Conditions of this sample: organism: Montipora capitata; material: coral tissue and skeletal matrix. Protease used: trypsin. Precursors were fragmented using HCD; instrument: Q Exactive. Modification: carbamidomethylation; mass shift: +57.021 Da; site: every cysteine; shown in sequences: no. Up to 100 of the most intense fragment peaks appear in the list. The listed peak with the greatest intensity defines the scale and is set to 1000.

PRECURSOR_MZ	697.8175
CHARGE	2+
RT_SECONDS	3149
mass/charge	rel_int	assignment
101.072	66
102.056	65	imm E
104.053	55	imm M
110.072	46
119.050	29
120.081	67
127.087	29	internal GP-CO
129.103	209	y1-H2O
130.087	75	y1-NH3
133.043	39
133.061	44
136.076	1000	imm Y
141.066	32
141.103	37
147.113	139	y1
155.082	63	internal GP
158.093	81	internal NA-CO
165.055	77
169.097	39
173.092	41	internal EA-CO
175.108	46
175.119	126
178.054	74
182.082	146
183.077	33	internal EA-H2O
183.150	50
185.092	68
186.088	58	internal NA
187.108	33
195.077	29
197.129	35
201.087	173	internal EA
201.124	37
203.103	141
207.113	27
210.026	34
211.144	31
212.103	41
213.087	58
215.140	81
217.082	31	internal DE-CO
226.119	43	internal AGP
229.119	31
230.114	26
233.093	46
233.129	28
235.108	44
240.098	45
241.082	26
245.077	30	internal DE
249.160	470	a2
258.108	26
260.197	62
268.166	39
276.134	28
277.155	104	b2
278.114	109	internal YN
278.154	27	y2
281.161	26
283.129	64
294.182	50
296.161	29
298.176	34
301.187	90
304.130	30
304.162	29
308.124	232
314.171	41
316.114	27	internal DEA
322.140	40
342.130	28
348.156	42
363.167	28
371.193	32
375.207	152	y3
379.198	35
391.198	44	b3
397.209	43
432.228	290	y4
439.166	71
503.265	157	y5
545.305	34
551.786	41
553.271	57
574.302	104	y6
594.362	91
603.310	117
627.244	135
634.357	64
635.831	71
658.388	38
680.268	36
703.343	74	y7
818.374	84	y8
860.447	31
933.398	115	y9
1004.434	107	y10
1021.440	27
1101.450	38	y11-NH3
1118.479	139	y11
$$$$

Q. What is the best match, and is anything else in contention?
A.
  LYNADDEAAGPMK, probability 99%

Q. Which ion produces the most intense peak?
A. m/z 136.076 is identified as imm Y, representing the immonium ion of tyrosine.

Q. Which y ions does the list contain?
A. y1, y2, y3, y4, y5, y6, y7, y8, y9, y10 and y11.